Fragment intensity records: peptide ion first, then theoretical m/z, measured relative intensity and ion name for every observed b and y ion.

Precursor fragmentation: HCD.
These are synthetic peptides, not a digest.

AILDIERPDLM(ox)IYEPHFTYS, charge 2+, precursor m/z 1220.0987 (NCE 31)
1688.8564 (785) b14+
1559.8138 (148) b13+
1396.7505 (154) b12+
1283.6664 (186) b11+
1167.5774 (115) b19++
1156.5310 (45) y9+
1136.6310 (179) b10+
1086.0457 (196) b18++
1043.4469 (73) y8+
1035.5219 (233) b17++
1023.5469 (518) b9+
961.9877 (511) b16++
880.3835 (66) y7+
811.4672 (299) b7+
780.4105 (37) b13++
751.3409 (999) y6+
654.2882 (221) y5+
642.3369 (161) b11++
526.3235 (57) b5+
517.2293 (49) y4+
413.2395 (152) b4+
298.2125 (49) b3+
269.1132 (87) y2+
185.1284 (166) b2+

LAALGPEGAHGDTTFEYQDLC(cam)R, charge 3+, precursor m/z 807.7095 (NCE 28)
1641.6962 (26) y13+
1567.7388 (12) b16+
1504.6373 (83) y12+
1447.6158 (30) y11+
1332.5889 (50) y10+
1291.6277 (11) b14+
1231.5413 (33) y9+
1190.5801 (11) b13+
1154.5186 (159) y21++
1130.4935 (75) y8+
1119.0000 (368) y20++
1083.4814 (299) y19++
1026.9395 (999) y18++
998.4287 (501) y17++
983.4251 (128) y7+
949.9023 (20) y16++
885.3810 (98) y15++
856.8703 (21) y14++
854.3825 (211) y6+
821.3517 (122) y13++
784.3730 (16) b16++
719.8517 (7) b15++
691.3192 (152) y5+
565.7504 (21) y8++
563.2606 (135) y4+
545.2698 (7) b12++
492.2162 (30) y7++
448.2337 (135) y3+
427.6949 (45) y6++
426.2711 (62) b5+
369.2496 (82) b4+
346.1632 (11) y5++
335.1496 (49) y2+
256.1656 (932) b3+
185.1284 (780) b2+
175.1190 (49) y1+

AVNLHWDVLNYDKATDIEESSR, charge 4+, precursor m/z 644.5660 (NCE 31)
1250.5859 (65) y11+
1162.6003 (55) b10+
1135.5590 (93) y10+
1089.5085 (69) y18++
1048.5575 (122) b9+
1020.9791 (111) y17++
1007.4640 (287) y9+
935.4734 (700) b8+
928.4523 (974) b16++
927.9395 (77) y16++
870.9388 (49) b15++
870.4260 (71) y15++
836.4050 (658) b7+
835.3792 (237) y7+
820.8917 (270) y14++
820.4150 (91) b14++
802.3838 (311) y20+++
764.3497 (755) y13++
726.6748 (176) y18+++
721.3780 (238) b6+
720.3522 (239) y6+
707.3282 (263) y12++
625.7966 (210) y11++
607.2682 (962) y5+
581.8038 (38) b10++
568.2831 (187) y10++
535.2987 (177) b5+
478.2256 (999) y4+
418.7061 (98) b7++
398.2398 (44) b4+
360.6798 (38) y6++
349.1830 (586) y3+
304.1377 (32) y5++
285.1557 (71) b3+
262.1510 (188) y2+
175.1190 (189) y1+
171.1128 (248) b2+

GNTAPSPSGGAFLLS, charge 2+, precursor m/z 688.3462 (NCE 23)
1270.6426 (20) b14+
1157.5586 (740) b13+
1103.5731 (91) y12+
1044.4745 (273) b12+
1032.5360 (999) y11+
935.4833 (42) y10+
897.4061 (64) b11+
848.4512 (275) y9+
751.3985 (16) y8+
712.3260 (26) b8+
664.3665 (34) y7+
528.2413 (120) b6+
479.2864 (24) y4+
441.2092 (18) b5+
344.1565 (504) b4+
332.2180 (40) y3+
273.1194 (218) b3+
219.1339 (416) y2+
172.0717 (64) b2+
106.0499 (22) y1+

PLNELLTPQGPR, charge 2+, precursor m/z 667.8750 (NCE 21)
1237.6899 (31) y11+
1124.6058 (384) y10+
1063.5782 (13) b10+
1010.5629 (130) y9+
1006.5568 (27) b9+
881.5203 (319) y8+
781.4454 (379) b7+
768.4363 (750) y7+
680.3978 (551) b6+
655.3522 (999) y6+
619.3486 (27) y11++
567.3137 (431) b5+
562.8066 (68) y10++
554.3045 (828) y5+
457.2518 (14) y4+
454.2296 (313) b4+
329.1932 (61) y3+
325.1870 (151) b3+
272.1717 (12) y2+
211.1441 (185) b2+
175.1190 (6) y1+

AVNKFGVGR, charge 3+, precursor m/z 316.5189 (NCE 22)
663.3937 (101) y6+
617.3406 (36) b6+
535.2987 (780) y5+
438.7561 (286) y8++
389.2219 (999) y7++
388.2303 (440) y4+
332.2005 (157) y6++
331.2088 (44) y3+
232.1404 (149) y2+
175.1190 (87) y1+
171.1128 (174) b2+
166.1080 (26) y3++

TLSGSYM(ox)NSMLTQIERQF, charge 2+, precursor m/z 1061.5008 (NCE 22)
1676.7771 (148) y13+
1543.7131 (103) b14+
1513.7137 (252) y12+
1430.6290 (90) b13+
1366.6783 (326) y11+
1252.6354 (420) y10+
1201.5228 (142) b11+
1165.6034 (409) y9+
1088.4387 (122) b10+
1034.5629 (621) y8+
1010.9770 (63) y17++
978.9613 (304) b17++
957.3982 (85) b9+
954.4349 (743) y16++
921.4789 (999) y7+
914.9320 (154) b16++
910.9189 (221) y15++
838.8922 (82) y13++
820.4312 (537) y6+
756.3232 (141) b7+
692.3726 (745) y5+
609.2878 (57) b6+
579.2885 (806) y4+
450.2459 (502) y3+
446.2245 (101) b5+
294.1448 (95) y2+
215.1390 (146) b2+

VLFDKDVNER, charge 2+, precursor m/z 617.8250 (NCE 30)
1135.5742 (37) y9+
1022.4902 (747) y8+
875.4218 (450) y7+
817.4454 (8) b7+
760.3948 (337) y6+
718.3770 (42) b6+
632.2998 (363) y5+
603.3501 (7) b5+
568.2908 (565) y9++
517.2729 (209) y4+
511.7487 (999) y8++
475.2551 (46) b4+
438.2145 (156) y7++
418.2045 (70) y3+
380.7010 (151) y6++
360.2282 (23) b3+
304.1616 (11) y2+
213.1598 (384) b2+
175.1190 (95) y1+

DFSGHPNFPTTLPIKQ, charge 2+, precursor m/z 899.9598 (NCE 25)
1524.7482 (266) b14+
1314.6113 (919) b12+
1255.7045 (736) y11+
1201.5272 (78) b11+
1158.6517 (19) y10+
1100.4796 (51) b10+
1044.6088 (64) y9+
902.3792 (240) b8+
897.5404 (207) y8+
842.4463 (271) y15++
826.9252 (105) b15++
768.9121 (158) y14++
762.8777 (41) b14++
755.3107 (71) b7+
725.3961 (110) y13++
706.3357 (98) b13++
699.4399 (36) y6+
696.8853 (112) y12++
657.8093 (81) b12++
641.2678 (19) b6+
628.3559 (12) y11++
601.2673 (17) b11++
598.3923 (124) y5+
544.2150 (828) b5+
485.3082 (999) y4+
388.2554 (18) y3+
275.1714 (450) y2+
147.0764 (66) y1+

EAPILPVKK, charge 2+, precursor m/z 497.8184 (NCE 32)
865.5870 (5) y8+
848.5240 (4) b8+
794.5499 (273) y7+
697.4971 (147) y6+
584.4130 (406) y5+
524.3079 (4) b5+
471.3289 (520) y4+
433.2971 (31) y8++
411.2238 (8) b4+
397.7786 (999) y7++
374.2762 (17) y3+
349.2522 (3) y6++
298.1397 (13) b3+
292.7101 (6) y5++
275.2078 (102) y2+
201.0870 (81) b2+
147.1128 (94) y1+

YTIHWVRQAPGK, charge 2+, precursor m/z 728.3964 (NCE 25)
1155.6058 (719) b9+
1078.5905 (198) y9+
956.5101 (79) b7+
941.5316 (567) y8+
800.4090 (105) b6+
755.4523 (218) y7+
701.3406 (247) b5+
656.3839 (220) y6+
655.3436 (87) b11++
646.8647 (149) y11++
626.8329 (83) b10++
596.3409 (330) y10++
578.3065 (319) b9++
539.7989 (539) y9++
515.2612 (304) b4+
372.2242 (71) y4+
301.1870 (999) y3+
265.1183 (59) b2+
147.1128 (138) y1+

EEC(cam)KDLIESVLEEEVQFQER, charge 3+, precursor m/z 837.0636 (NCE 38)
1492.7278 (37) y12+
1306.6273 (391) y10+
1203.5562 (99) b10+
1193.5433 (638) y9+
1104.4878 (113) b9+
1064.5007 (566) y8+
1017.4557 (96) b8+
935.4581 (599) y7+
888.4131 (174) b7+
852.3876 (40) b14++
806.4155 (933) y6+
775.3291 (317) b6+
707.3471 (999) y5+
662.2450 (260) b5+
579.2885 (892) y4+
552.7475 (111) b9++
509.2315 (38) b8++
432.2201 (361) y3+
419.1231 (91) b3+
304.1616 (321) y2+
259.0925 (459) b2+
175.1190 (863) y1+

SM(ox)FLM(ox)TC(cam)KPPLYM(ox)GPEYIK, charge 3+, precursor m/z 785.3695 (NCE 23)
1323.6653 (72) y11+
1226.6125 (48) y10+
1060.5168 (999) y17++
1016.4758 (124) y8+
986.9827 (402) y16++
930.4407 (730) y15++
856.9230 (512) y14++
853.4124 (51) y7+
806.3991 (116) y13++
751.3480 (49) b12++
726.3838 (65) y12++
706.3770 (52) y6+
669.8163 (75) b11++
662.3363 (446) y11++
642.2626 (144) b5+
495.2272 (202) b4+
382.1431 (403) b3+
235.0747 (517) b2+
147.1128 (59) y1+

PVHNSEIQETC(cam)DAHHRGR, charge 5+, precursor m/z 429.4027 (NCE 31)
777.3890 (151) b7+
683.8051 (108) y11++
664.3049 (505) b6+
648.2879 (104) b11++
619.7758 (217) y10++
555.2545 (391) y9++
540.2354 (51) b14+++
535.2623 (146) b5+
517.7487 (38) b9++
504.7307 (999) y8++
453.2274 (108) b8++
448.2303 (94) b4+
424.7153 (818) y7++
370.5054 (102) y9+++
367.2019 (850) y6++
336.8229 (74) y8+++
334.1874 (128) b3+
332.6561 (260) b6++
331.6833 (155) y5++
268.1348 (152) b5++
263.1539 (141) y4++
245.1370 (84) y6+++
232.1404 (47) y2+
224.6188 (50) b4++
197.1284 (63) b2+
175.1190 (81) y1+
130.0854 (192) y3+++